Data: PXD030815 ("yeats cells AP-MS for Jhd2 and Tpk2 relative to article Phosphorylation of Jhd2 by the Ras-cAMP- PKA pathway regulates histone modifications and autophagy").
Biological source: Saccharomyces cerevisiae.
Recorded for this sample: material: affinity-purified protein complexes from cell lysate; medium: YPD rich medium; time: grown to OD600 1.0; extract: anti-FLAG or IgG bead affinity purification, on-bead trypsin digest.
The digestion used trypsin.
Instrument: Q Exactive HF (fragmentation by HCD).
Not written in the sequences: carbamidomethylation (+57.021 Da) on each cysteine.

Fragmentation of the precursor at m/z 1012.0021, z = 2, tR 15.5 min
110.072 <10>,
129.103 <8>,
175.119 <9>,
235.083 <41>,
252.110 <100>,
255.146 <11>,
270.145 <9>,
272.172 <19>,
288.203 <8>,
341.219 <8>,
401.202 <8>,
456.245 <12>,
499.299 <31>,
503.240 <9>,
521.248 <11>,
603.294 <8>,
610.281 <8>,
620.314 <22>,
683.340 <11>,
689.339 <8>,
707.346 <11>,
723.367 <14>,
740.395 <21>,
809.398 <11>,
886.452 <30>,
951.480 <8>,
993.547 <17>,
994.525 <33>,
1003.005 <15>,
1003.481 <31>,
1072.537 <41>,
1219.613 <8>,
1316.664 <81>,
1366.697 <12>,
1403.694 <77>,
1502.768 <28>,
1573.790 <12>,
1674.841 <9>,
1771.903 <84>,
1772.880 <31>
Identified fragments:
175.119: y1
288.203: y2
1072.537: y12
1219.613: y13
1316.664: y14
1403.694: y15
1502.768: y16
1573.790: y17
1674.841: y18
1771.903: y19
886.452: y19^2
252.110: b2
521.248: b5
620.314: b6
707.346: b7
951.480: b9
235.083: b2-NH3
503.240: b5-H2O
603.294: b6-NH3
689.339: b7-H2O
1003.005: precursor-H2O^2
1003.481: precursor-NH3^2
270.145: PTA internal
456.245: PTAVS internal
110.072: imm H
First choice: NHPTAVSPFPGAATGSGGEIR
Reliability: secure, 99%
Bonds covered: 10 of 20; From protein: Phosphoribosylformylglycinamidine synthase (ADE6, P38972); Protein's organism: Saccharomyces cerevisiae; Observed mass: 2021.990 Da; Specificity: one end was not made by the enzyme; Order taken from the database: N1-H2, P10-E19